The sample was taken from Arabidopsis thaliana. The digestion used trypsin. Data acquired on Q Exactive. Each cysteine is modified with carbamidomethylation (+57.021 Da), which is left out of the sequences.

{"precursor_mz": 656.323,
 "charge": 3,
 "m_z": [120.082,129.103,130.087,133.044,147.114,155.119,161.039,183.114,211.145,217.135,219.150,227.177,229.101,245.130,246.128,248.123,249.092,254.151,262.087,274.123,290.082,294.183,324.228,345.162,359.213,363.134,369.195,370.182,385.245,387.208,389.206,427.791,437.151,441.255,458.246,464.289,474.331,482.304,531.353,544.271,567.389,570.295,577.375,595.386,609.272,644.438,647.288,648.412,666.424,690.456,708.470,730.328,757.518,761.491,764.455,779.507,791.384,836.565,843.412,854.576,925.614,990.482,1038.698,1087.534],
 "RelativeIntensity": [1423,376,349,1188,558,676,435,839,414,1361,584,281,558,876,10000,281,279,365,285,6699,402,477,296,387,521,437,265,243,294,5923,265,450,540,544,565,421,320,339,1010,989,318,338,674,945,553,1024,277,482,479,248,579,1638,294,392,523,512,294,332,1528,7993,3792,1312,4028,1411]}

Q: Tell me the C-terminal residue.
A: Lysine [K].

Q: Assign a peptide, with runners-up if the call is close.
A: VFTM[+15.9949]NLSAPFICEFFK
Confidence: 99%

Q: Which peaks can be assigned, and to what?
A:
- immonium F, 120.082
- y(1)-H2O, 129.103
- y(1)-NH3, 130.087
- immonium C(cam), 133.044
- y(1), 147.114
- a(2), 219.150
- y(2), 294.183
- y(3), 441.255
- y(8)²⁺, 544.271
- y(4), 570.295
- b(5), 609.272
- y(5), 730.328
- b(7)-H2O, 791.384
- y(6), 843.412
- y(7), 990.482
- y(8), 1087.534

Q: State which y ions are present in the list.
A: y1, y2, y3, y4, y5, y6, y7 and y8.

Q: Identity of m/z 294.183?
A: m/z 294.183 is labelled y(2), which refers to the last 2 residues (FK), charge 1+.

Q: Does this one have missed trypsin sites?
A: No missed cleavages.